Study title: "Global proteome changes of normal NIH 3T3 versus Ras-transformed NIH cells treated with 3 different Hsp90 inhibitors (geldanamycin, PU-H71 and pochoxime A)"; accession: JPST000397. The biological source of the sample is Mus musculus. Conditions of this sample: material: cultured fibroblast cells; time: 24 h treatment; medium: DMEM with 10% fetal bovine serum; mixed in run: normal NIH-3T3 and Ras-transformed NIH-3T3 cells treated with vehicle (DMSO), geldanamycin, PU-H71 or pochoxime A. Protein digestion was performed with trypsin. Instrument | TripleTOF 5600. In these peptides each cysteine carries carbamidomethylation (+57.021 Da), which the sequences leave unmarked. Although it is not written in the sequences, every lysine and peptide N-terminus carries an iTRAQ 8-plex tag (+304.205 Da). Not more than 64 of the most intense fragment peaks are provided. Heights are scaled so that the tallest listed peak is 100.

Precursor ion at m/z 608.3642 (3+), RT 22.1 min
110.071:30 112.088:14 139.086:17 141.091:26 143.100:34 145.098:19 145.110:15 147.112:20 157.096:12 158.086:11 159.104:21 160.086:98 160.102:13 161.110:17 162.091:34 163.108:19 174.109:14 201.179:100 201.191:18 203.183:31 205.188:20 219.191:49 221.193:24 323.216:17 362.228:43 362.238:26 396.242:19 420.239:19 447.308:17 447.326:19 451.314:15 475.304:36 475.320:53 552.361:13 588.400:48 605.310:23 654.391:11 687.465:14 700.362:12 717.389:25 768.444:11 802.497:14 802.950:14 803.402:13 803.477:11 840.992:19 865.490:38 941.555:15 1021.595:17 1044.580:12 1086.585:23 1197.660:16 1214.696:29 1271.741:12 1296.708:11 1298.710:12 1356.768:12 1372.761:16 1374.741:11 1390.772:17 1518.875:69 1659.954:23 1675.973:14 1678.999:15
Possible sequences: {"GLLVDRPSETK": 0.99}
Modified residues: only the fixed ones; Elemental formula: C66[13C]14H139N21[15N]2O24; Monoisotopic mass: 1822.0774 Da; Precursor error: -3.6 ppm; Intensity explained: 22%; Bond coverage: 9 of 10; Protein: Apoptotic chromatin condensation inducer in the nucleus (Acin1, Q9JIX8); Protein positions: 1096-1106; Protein's organism: Mus musculus; Observed mass: 1822.071 Da; Residues whose order the peaks leave open: S8-E9
Peaks accounted for: 475.320 (b2) | 588.400 (b3) | 865.490 (y5) | 362.238 (b1) | 447.326 (a2) | 1021.595 (y6) | 1372.761 (b10) | 451.314 (y1) | 941.555 (b6-NH3) | 687.465 (b4) | 112.088 (imm R-NH3) | 802.497 (b5) | 552.361 (y2) | 1271.741 (b9) | 768.444 (y4)